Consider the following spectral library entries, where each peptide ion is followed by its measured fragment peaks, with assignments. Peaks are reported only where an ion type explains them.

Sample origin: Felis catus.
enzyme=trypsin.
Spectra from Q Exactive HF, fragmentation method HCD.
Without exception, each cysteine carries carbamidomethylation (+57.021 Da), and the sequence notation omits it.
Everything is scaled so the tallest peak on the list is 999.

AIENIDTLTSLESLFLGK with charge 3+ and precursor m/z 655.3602
  (147.113) 158 (y1)
  (157.134) 999 (a2)
  (161.092) 59 (internal TS-CO)
  (171.076) 61 (internal TS-H2O)
  (173.129) 322 (internal SL-CO)
  (185.129) 384 (b2)
  (186.124) 113 (y2-H2O)
  (187.144) 76 (internal TL-CO)
  (189.088) 65 (internal TS)
  (197.129) 53 (internal TL-H2O)
  (199.072) 94 (internal DT-H2O)
  (200.139) 125 (internal NI-CO)
  (201.123) 195 (internal SL)
  (204.135) 560 (y2)
  (215.139) 149 (internal TL)
  (216.098) 51 (internal EN-CO)
  (217.082) 124 (internal DT)
  (226.082) 116 (internal EN-H2O)
  (228.134) 93 (internal NI)
  (233.165) 111 (internal LF-CO)
  (243.134) 152 (internal IE)
  (244.093) 232 (internal EN)
  (261.160) 115 (internal LF)
  (312.155) 304 (internal IDT-H2O)
  (314.170) 58 (b3)
  (317.219) 403 (y3)
  (330.166) 221 (internal IDT)
  (339.167) 95 (internal IEN-H2O)
  (343.161) 48 (internal NID)
  (348.193) 157 (internal SLF)
  (357.177) 130 (internal IEN)
  (428.214) 162 (b4)
  (431.214) 62 (internal DTLT)
  (464.288) 374 (y4)
  (477.235) 66 (internal ESLF)
  (524.274) 50 (b5-NH3)
  (541.299) 133 (b5)
  (577.374) 103 (y5)
  (664.405) 304 (y6)
  (739.362) 58 (b7-H2O)
  (757.375) 129 (b7)
  (775.441) 75 (y7-H2O)
  (793.447) 396 (y7)
  (906.531) 113 (y8)
  (993.565) 137 (y9)
  (1094.610) 95 (y10)
Estimated confidence: 0.99